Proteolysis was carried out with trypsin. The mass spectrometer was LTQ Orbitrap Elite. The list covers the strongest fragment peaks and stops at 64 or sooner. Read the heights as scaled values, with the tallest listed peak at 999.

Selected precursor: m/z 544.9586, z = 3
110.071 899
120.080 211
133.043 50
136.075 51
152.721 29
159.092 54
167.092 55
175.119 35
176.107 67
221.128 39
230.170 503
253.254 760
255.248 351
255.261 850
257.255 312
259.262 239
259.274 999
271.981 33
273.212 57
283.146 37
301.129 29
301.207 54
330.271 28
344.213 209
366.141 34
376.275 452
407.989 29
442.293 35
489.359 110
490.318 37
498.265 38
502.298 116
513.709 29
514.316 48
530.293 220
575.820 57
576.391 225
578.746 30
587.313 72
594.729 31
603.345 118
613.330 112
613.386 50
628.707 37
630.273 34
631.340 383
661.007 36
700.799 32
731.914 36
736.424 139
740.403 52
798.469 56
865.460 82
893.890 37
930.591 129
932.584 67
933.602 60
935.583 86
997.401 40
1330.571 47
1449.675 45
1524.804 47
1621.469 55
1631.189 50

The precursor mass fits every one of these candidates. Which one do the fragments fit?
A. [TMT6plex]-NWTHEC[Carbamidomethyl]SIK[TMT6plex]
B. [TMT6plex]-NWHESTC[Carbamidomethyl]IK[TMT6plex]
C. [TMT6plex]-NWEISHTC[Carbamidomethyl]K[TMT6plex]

The answer is [TMT6plex]-NWTHEC[Carbamidomethyl]SIK[TMT6plex], option A.

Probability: 0.99
Assigned peaks: 110.071: imm. H, 133.043: imm. C(cam), 159.092: imm. W, 230.170: cleaved tag, 344.213: b1, 376.275: y1, 489.359: y2, 502.298: a2, 530.293: b2, 576.391: y3, 603.345: a3, 613.330: b3-18, 631.340: b3, 736.424: y4, 865.460: y5